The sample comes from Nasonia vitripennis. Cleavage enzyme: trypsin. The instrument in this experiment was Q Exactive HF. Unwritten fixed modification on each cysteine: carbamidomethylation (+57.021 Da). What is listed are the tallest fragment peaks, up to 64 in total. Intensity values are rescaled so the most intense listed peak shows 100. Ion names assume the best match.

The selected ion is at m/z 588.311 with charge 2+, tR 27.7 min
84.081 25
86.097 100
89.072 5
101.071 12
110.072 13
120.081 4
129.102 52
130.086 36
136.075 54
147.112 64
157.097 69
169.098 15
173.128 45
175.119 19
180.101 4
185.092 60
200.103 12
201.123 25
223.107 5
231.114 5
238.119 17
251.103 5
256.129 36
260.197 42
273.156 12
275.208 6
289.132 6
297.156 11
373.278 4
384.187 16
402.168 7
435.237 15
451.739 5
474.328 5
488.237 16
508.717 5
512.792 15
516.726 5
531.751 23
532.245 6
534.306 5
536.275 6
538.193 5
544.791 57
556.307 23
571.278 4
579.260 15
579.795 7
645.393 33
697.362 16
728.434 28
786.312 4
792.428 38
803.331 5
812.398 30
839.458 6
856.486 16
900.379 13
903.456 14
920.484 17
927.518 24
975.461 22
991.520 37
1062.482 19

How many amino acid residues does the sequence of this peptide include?
The peptide is 11 residues long.

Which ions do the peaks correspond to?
[(147.112, "y1 +K"), (260.197, "y2 +L"), (373.278, "y3 +L"), (474.328, "y4 +T"), (645.393, "y6 +GN"), (792.428, "y7 +M(ox)"), (920.484, "y8 +Q"), (991.520, "y9 +A"), (544.791, "y10^2 +P"), (185.092, "b2 +SP"), (256.129, "b3 +A"), (384.187, "b4 +Q"), (803.331, "b8"), (129.102, "y1-H2O"), (130.086, "y1-NH3"), (728.434, "y7-CH4SO"), (856.486, "y8-CH4SO"), (903.456, "y8-NH3"), (451.739, "y8-H2O^2"), (927.518, "y9-CH4SO"), (512.792, "y10-CH4SO^2"), (536.275, "y10-NH3^2"), (238.119, "b3-H2O"), (786.312, "b8-NH3"), (157.097, "a2"), (556.307, "precursor-CH4SO^2"), (579.795, "precursor-NH3^2"), (169.098, "internal PA"), (200.103, "internal AQ"), (297.156, "internal PAQ"), (84.081, "Imm-K-NH3"), (86.097, "Imm-L/I"), (101.071, "Imm-Q")]

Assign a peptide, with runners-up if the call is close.
SPAQM(ox)GNTLLK, 0.99